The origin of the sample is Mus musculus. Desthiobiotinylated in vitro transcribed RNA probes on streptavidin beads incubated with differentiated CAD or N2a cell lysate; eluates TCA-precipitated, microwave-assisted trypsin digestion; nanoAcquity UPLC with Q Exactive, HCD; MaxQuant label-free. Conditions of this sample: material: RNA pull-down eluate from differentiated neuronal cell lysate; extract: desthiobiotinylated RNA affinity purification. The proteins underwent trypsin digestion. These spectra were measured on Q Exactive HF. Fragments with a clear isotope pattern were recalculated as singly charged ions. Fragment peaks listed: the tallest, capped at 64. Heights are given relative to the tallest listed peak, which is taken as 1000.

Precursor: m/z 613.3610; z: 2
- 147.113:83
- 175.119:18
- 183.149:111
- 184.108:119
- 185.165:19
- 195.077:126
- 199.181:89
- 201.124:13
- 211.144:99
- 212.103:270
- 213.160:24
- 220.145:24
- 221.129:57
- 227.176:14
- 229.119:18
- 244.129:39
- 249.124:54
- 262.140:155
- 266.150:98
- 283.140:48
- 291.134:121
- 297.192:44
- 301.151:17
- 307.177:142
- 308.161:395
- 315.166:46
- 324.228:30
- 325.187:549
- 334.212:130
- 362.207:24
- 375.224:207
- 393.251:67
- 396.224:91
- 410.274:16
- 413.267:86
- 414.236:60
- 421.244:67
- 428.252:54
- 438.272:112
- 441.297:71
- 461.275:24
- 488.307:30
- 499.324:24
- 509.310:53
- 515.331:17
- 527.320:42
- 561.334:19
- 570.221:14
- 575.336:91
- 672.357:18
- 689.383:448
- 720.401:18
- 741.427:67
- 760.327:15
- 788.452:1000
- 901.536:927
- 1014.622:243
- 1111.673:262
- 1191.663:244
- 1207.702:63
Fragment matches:
147.113 → y1 +K
262.140 → y2 +D
375.224 → y3 +I
488.307 → y4 +I
575.336 → y5 +S
689.383 → y6 +N
788.452 → y7 +V
901.536 → y8 +I
1014.622 → y9 +L
1111.673 → y10 +P
212.103 → b2 +NP
325.187 → b3 +L
438.272 → b4 +I
244.129 → y2-H2O
672.357 → y6-NH3
195.077 → b2-NH3
307.177 → b3-H2O
308.161 → b3-NH3
421.244 → b4-NH3
720.401 → b7-H2O
184.108 → a2
297.192 → a3
410.274 → a4
183.149 → PL-CO internal
185.165 → IV-CO internal
199.181 → LI-CO internal
201.124 → SI internal
211.144 → PL internal
213.160 → IV internal
227.176 → LI internal
229.119 → ID internal
283.140 → VNS-H2O internal
301.151 → VNS internal
315.166 → NSI internal
324.228 → PLI internal
414.236 → IVNS internal
428.252 → NSII internal
Putative peptide: NPLIVNSIIDK
P(correct): 99%
Competing matches: n/a
Modifications: none; Theoretical neutral mass: 1224.7078 Da; Precursor error: -0.3 ppm; Bond coverage: 10 of 10; Organism: Mus musculus; Neutral mass: 1224.707 Da